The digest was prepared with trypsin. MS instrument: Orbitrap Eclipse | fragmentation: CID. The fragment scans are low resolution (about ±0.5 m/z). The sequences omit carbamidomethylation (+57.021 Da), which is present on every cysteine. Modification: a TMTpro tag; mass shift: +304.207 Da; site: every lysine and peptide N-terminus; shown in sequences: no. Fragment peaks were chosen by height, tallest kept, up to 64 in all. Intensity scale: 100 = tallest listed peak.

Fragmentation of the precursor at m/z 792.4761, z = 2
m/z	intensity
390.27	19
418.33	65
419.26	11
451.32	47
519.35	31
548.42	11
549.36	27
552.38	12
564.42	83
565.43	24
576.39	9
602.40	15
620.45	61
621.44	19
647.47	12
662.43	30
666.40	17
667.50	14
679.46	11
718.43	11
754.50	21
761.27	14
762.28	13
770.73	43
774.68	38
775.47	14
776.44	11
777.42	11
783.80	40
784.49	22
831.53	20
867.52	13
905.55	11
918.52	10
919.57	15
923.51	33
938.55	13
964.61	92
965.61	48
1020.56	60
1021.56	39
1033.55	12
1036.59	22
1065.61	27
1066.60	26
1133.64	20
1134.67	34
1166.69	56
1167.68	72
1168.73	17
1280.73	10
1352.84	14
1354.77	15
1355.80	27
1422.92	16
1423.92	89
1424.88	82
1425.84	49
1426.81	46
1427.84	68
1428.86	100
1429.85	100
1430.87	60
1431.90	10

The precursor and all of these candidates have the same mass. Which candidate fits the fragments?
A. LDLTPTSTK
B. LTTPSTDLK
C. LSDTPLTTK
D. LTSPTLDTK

B = LTTPSTDLK.

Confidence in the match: 0.99
Fragment matches: {"y1+": 451.32, "y2+": 564.42, "y3+": 679.46, "y5+": 867.52, "y6+": 964.61, "y7+": 1065.61, "y8+": 1166.69, "b1+": 418.33, "b2+": 519.35, "b3+": 620.45, "b6+": 905.55, "b7+": 1020.56, "b8+": 1133.64, "y3-NH3+": 662.43, "b3-H2O+": 602.40, "a1+": 390.27, "precursor-H2O++": 783.80, "b1+ 13C": 419.26, "y2+ 13C": 565.43, "b3+ 13C": 621.44, "y6+ 13C": 965.61, "b7+ 13C": 1021.56}